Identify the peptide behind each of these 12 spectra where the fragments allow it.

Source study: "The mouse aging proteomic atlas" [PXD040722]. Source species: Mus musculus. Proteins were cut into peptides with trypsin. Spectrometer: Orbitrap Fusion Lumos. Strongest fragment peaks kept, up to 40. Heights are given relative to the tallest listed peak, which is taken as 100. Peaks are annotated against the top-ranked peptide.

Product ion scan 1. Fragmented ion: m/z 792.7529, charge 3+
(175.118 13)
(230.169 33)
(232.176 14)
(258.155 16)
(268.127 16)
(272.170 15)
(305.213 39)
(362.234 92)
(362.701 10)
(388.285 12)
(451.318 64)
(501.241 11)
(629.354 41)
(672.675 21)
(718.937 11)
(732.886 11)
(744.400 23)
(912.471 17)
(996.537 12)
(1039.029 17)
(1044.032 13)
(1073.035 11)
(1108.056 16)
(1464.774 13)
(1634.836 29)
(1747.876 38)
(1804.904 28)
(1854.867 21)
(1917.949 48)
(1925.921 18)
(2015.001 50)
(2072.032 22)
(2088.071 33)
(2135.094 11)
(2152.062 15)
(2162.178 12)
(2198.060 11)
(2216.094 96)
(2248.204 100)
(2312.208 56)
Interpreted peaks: [(451.32, "y1+ +K(+304.21)"), (1464.77, "y10+"), (732.89, "y10++"), (1634.84, "y12+ +P(+15.99)G"), (1747.88, "y13+ +P(+15.99)"), (1804.90, "y14+ +G"), (1917.95, "y15+ +P(+15.99)"), (2015.00, "y16+ +P"), (362.23, "b1+ +(+304.21)-G"), (629.35, "b4+ +PP(+15.99)G"), (912.47, "b7+ +P(+15.99)P(+15.99)G"), (1925.92, "b16+"), (268.13, "int PP(+15.99)G"), (305.21, "cleaved tag")]
Call: (+304.21)-GPP(+15.99)GP(+15.99)P(+15.99)GP(+15.99)P(+15.99)GPSFRQDK(+304.21) (very weak, 15%); else (+304.21)-GPP(+15.99)GP(+15.99)P(+15.99)GPP(+15.99)GP(+15.99)SFRQDK(+304.21) (very weak, 15%); else another sequence or form (moderate, 70%)
These differ only in where the modification sits.

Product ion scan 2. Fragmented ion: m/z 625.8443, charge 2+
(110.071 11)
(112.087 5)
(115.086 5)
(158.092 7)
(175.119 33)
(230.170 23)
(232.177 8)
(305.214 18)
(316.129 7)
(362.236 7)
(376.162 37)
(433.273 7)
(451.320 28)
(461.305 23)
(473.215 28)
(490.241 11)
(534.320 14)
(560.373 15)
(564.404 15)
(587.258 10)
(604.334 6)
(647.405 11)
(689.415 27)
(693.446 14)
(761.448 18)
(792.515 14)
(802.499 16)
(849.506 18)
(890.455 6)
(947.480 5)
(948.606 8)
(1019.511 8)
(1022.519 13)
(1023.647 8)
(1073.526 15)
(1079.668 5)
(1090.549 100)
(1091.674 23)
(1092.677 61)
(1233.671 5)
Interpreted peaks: [(175.12, "y1+ +R"), (490.24, "y3+ +PW(+31.99)"), (362.24, "b1+ +(+304.21)-G"), (433.27, "b2+ +A"), (534.32, "b3+ +T"), (647.41, "b4+ +L"), (761.45, "b5+ +N"), (158.09, "y1-NH3+"), (376.16, "y2-NH3+"), (473.22, "y3-NH3+"), (587.26, "y4-NH3+"), (112.09, "immonium R-NH3"), (305.21, "cleaved tag")]
Call: (+304.21)-GATLNPW(+31.99)R (strong, 90%)

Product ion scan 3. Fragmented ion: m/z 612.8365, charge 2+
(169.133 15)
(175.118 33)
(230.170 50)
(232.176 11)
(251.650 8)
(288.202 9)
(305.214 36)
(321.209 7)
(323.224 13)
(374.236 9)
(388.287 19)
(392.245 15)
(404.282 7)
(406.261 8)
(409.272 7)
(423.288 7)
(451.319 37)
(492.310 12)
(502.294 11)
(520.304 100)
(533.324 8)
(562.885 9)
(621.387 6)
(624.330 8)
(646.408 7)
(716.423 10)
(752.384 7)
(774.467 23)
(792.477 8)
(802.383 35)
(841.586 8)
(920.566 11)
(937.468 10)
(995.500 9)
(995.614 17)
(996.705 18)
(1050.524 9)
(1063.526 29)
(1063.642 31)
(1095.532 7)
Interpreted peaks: [(175.12, "y1+ +R"), (288.20, "y2+ +L"), (406.26, "b1+ +(+304.21)-T"), (624.33, "b2+ +W(+31.99)"), (752.38, "b3+ +Q"), (937.47, "b5+ +AN"), (802.38, "y6-NH3+"), (305.21, "cleaved tag")]
Call: (+304.21)-TW(+31.99)QANLR (strong, 90%)

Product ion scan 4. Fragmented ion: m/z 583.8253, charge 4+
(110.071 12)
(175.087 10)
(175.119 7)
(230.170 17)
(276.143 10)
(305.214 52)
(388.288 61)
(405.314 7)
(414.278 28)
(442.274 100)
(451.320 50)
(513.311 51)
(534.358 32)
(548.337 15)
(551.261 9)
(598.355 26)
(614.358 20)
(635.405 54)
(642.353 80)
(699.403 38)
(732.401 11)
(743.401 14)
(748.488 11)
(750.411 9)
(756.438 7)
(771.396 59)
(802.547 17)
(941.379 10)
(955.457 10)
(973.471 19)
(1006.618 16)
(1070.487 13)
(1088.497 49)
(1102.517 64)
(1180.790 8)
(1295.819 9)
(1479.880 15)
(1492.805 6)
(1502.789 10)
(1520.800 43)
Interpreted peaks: [(451.32, "y1+ +K(+304.21)"), (598.36, "y2+ +M(+15.99)"), (699.40, "y3+ +T"), (442.27, "b1+ +(+304.21)-H"), (513.31, "b2+ +A"), (642.35, "b3+ +E"), (771.40, "b4+ +E"), (973.47, "b5+ +W(+15.99)"), (1088.50, "b6+ +D"), (1520.80, "b7+ +K(+304.21)"), (534.36, "y2-CH4SO+"), (635.41, "y3-CH4SO+"), (748.49, "y4-CH4SO+"), (1180.79, "y5-CH4SO+"), (1295.82, "y6-CH4SO+"), (955.46, "b5-H2O+"), (1070.49, "b6-H2O+"), (1502.79, "b7-H2O+"), (414.28, "a1+"), (614.36, "a3+"), (743.40, "a4+"), (1492.81, "a7+"), (548.34, "int DK(+304.21)"), (750.41, "int W(+15.99)DK(+304.21)"), (110.07, "immonium H"), (305.21, "cleaved tag")]
Call: (+304.21)-HAEEW(+15.99)DK(+304.21)ITM(+15.99)K(+304.21) (strong, 90%)

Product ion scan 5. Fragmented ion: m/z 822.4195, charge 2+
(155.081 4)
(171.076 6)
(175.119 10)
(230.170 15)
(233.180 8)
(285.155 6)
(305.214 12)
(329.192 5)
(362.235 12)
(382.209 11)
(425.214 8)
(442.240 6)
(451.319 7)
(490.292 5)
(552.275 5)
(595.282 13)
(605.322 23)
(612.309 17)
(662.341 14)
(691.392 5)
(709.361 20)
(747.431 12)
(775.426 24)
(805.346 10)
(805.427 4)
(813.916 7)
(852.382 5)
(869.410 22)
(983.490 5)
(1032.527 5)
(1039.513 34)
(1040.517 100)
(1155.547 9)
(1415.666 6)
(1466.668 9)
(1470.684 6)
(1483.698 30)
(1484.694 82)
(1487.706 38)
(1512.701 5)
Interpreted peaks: [(175.12, "y1+ +R"), (329.19, "y3+ +PG"), (442.24, "y4+ +P(+15.99)"), (612.31, "y6+ +P(+15.99)G"), (869.41, "y9+ +P(+15.99)GS"), (1039.51, "y11+ +GI"), (362.24, "b1+ +(+304.21)-G"), (490.29, "b2+ +Q"), (605.32, "b3+ +D"), (662.34, "b4+ +G"), (775.43, "b5+ +I"), (1032.53, "b8+ +P(+15.99)GS"), (425.21, "y4-NH3+"), (595.28, "y6-NH3+"), (852.38, "y9-NH3+"), (747.43, "a5+"), (305.21, "cleaved tag")]
Call: (+304.21)-GQDGIP(+15.99)GSP(+15.99)GP(+15.99)PGR (weak, 40%); else (+304.21)-GQDGIP(+15.99)GSP(+15.99)GPP(+15.99)GR (very weak, 35%); else another sequence or form (very weak, 25%)
These differ only in where the modification sits.

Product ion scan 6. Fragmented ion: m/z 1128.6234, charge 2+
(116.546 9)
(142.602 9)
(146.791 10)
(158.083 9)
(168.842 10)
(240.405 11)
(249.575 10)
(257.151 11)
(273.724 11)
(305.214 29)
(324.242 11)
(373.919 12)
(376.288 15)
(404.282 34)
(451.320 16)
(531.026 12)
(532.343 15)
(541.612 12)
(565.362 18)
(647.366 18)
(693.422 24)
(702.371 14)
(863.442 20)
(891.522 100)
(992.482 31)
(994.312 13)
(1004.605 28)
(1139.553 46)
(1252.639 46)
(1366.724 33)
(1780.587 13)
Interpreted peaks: [(451.32, "y1+ +K(+304.21)"), (565.36, "y2+ +N"), (693.42, "y4+ +GA"), (891.52, "y6+ +PT"), (1004.61, "y7+ +L"), (404.28, "b1+ +(+304.21)-V"), (532.34, "b2+ +Q"), (647.37, "b3+ +D"), (863.44, "b5+ +TD"), (992.48, "b6+ +E"), (1139.55, "b7+ +F"), (1252.64, "b8+ +I"), (376.29, "a1+"), (305.21, "cleaved tag")]
Call: (+304.21)-VQDTDEFILPTGANK(+304.21) (very strong, 99%)

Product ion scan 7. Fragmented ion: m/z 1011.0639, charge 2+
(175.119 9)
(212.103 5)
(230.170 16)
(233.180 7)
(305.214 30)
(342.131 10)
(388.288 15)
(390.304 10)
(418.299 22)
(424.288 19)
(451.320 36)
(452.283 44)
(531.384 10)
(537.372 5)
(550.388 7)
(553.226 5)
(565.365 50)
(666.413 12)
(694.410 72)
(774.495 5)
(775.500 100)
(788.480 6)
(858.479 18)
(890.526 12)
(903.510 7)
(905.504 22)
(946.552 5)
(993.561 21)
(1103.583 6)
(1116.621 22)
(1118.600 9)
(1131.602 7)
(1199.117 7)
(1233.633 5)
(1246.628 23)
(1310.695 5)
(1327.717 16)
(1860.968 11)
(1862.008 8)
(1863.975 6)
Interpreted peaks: [(451.32, "y1+ +K(+304.21)"), (775.50, "y4+ +PLN"), (890.53, "y5+ +D"), (1116.62, "y7+ +PE"), (1327.72, "y9+ +PN"), (452.28, "b1+ +(+304.21)-F"), (565.37, "b2+ +L"), (694.41, "b3+ +E"), (905.50, "b5+ +PN"), (1131.60, "b7+ +PE"), (1246.63, "b8+ +D"), (1310.70, "y9-NH3+"), (424.29, "a1+"), (537.37, "a2+"), (666.41, "a3+"), (212.10, "int PN"), (342.13, "int PED"), (553.23, "int PNPED"), (305.21, "cleaved tag")]
Call: (+304.21)-FLEPNPEDPLNK(+304.21) (very strong, 99%)

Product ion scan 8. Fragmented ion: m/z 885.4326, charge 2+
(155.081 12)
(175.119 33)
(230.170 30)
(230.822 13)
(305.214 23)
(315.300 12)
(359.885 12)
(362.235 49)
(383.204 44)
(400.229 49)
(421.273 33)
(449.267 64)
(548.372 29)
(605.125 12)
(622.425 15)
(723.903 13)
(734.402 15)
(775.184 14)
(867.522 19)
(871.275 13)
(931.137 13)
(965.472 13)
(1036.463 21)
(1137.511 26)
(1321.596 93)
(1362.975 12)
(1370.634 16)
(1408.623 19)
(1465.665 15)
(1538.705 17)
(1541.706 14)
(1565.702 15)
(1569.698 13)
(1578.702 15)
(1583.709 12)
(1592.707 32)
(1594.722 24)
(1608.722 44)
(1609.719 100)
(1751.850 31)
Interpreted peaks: [(175.12, "y1+ +R"), (400.23, "y4+ +PGA"), (1036.46, "y12+"), (1137.51, "y13+ +T"), (1321.60, "y15+ +PS"), (1408.62, "y16+ +S"), (362.24, "b1+ +(+304.21)-G"), (449.27, "b2+ +S"), (734.40, "b5+ +PST"), (1370.63, "b13+"), (383.20, "y4-NH3+"), (421.27, "a2+"), (155.08, "int PG"), (305.21, "cleaved tag")]
Call: (+304.21)-GSPSTGSSGSSSSPGAR (strong, 90%)

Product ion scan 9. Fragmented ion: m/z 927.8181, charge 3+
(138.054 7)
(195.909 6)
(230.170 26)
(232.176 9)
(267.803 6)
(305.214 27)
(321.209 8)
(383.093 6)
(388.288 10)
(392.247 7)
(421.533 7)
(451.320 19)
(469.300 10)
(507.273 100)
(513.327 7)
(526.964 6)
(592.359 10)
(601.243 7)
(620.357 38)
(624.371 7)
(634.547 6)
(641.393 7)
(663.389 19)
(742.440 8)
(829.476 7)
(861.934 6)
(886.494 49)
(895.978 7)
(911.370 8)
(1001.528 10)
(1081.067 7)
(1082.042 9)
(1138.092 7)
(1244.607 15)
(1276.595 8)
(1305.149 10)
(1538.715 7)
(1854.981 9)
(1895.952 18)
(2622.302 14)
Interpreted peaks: [(451.32, "y1+ +K(+304.21)"), (641.39, "y2+ +W(+3.99)"), (742.44, "y3+ +T"), (829.48, "y4+ +S"), (886.49, "y5+ +G"), (1001.53, "y6+ +D"), (1244.61, "y8+ +NE"), (1138.09, "y15++"), (392.25, "b1+ +(+304.21)-S"), (507.27, "b2+ +D"), (620.36, "b3+ +L"), (1895.95, "b12+"), (624.37, "y2-NH3+"), (592.36, "a3+"), (305.21, "cleaved tag")]
Call: (+304.21)-SDLPGSEK(+304.21)DNEDGSTW(+3.99)K(+304.21) (strong, 90%)

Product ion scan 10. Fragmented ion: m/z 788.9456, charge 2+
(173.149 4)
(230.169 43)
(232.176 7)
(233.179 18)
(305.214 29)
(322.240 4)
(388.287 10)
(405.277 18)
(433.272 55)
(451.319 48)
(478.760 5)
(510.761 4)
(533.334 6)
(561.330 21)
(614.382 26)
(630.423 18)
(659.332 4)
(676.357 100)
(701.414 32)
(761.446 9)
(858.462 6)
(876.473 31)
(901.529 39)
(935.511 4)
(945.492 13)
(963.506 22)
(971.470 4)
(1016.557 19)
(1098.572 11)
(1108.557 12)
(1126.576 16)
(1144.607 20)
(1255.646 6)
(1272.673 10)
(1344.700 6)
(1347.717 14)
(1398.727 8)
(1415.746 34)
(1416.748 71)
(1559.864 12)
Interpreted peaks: [(451.32, "y1+ +K(+304.21)"), (614.38, "y2+ +Y"), (701.41, "y3+ +S"), (901.53, "y5+ +LS"), (1016.56, "y6+ +D"), (1144.61, "y7+ +Q"), (433.27, "b1+ +(+304.21)-Q"), (561.33, "b2+ +Q"), (676.36, "b3+ +D"), (876.47, "b5+ +LS"), (963.51, "b6+ +S"), (1126.58, "b7+ +Y"), (659.33, "b3-NH3+"), (858.46, "b5-H2O+"), (945.49, "b6-H2O+"), (1108.56, "b7-H2O+"), (405.28, "a1+"), (533.33, "a2+"), (935.51, "a6+"), (1098.57, "a7+"), (305.21, "cleaved tag")]
Call: (+304.21)-QQDLSSYK(+304.21) (very strong, 99%)

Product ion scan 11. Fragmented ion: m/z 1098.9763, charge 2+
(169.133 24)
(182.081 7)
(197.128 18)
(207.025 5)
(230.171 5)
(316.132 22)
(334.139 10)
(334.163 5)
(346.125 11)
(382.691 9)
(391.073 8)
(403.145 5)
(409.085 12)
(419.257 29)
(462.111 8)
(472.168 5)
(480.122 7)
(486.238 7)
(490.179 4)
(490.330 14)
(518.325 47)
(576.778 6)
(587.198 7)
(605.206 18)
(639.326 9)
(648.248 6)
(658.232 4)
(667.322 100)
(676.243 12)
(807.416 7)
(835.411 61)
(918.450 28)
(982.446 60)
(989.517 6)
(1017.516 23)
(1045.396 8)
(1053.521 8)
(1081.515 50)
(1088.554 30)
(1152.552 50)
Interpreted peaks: [(182.08, "y1+ +Y"), (1045.40, "y10+"), (419.26, "b1+ +[+304.2071]-N"), (518.33, "b2+ +V"), (667.32, "b3+ +C[+45.9877]"), (835.41, "b5+ +PA"), (982.45, "b6+ +M[+15.9949]"), (1081.52, "b7+ +V"), (1152.55, "b8+ +A"), (918.45, "b6-CH4SO+"), (1017.52, "b7-CH4SO+"), (1088.55, "b8-CH4SO+"), (490.33, "a2+"), (639.33, "a3+"), (807.42, "a5+"), (1053.52, "a7+"), (169.13, "int PV-CO"), (197.13, "int PV"), (207.03, "int C[+45.9877]G"), (316.13, "int PAM[+15.9949]"), (346.13, "int VC[+45.9877]P"), (403.15, "int PVC[+45.9877]G"), (409.09, "int C[+45.9877]GSD"), (486.24, "int PAM[+15.9949]VA"), (490.18, "int PVC[+45.9877]GS"), (605.21, "int PVC[+45.9877]GSD")]
Call: [+304.2071]-NVC[+45.9877]PAM[+15.9949]VAPVC[+45.9877]GSDASTY (strong, 90%)

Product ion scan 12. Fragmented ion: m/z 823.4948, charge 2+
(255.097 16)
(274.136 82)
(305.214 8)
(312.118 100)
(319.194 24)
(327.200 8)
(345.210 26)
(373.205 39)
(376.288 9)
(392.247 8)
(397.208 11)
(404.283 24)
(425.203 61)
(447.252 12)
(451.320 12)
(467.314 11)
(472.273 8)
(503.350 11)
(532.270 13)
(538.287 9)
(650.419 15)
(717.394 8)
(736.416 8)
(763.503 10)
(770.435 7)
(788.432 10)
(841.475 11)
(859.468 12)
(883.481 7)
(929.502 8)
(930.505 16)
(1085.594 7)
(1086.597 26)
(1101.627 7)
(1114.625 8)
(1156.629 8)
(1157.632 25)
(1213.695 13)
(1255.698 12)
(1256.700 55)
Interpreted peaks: [(451.32, "y1+ +K(+304.21)"), (736.42, "y4+ +GP(+15.99)D"), (883.48, "y5+ +F"), (404.28, "b1+ +(+304.21)-V"), (503.35, "b2+ +V"), (650.42, "b3+ +F"), (763.50, "b4+ +I"), (376.29, "a1+"), (305.21, "cleaved tag")]
Call: (+304.21)-VVFIFGP(+15.99)DK(+304.21) (weak, 40%); else another sequence or form (weak, 60%)